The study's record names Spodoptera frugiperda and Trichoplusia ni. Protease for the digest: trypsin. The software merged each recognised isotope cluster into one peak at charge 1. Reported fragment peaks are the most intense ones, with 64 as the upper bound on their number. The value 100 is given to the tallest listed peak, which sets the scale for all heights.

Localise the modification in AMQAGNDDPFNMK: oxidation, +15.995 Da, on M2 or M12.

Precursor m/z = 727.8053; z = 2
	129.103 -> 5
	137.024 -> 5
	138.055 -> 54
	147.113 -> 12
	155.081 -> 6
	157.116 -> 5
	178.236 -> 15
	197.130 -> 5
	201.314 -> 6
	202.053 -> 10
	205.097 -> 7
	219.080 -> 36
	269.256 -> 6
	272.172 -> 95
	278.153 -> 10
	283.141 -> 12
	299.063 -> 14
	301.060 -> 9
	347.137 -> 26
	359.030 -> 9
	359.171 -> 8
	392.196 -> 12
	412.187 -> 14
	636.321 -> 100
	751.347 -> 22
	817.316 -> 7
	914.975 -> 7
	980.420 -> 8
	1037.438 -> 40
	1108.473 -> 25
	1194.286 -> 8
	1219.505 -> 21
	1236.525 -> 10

The modification lies on M2, hence AM[Oxidation]QAGNDDPFNMK. Ion(s) b(2)+ at 219.080, y(5)+ at 636.321 and y(9)+ at 1037.438: match for M2, no match for M12.

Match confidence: very strong
Explained peaks:
147.113,y(1)+
278.153,y(2)+
392.196,y(3)+
636.321,y(5)+
751.347,y(6)+
980.420,y(8)+
1037.438,y(9)+
1108.473,y(10)+
1236.525,y(11)+
219.080,b(2)+
347.137,b(3)+
129.103,y(1)-H2O+
1219.505,y(11)-NH3+
155.081,b(2)-CH4SO+
283.141,b(3)-CH4SO+
359.171,int(PFN)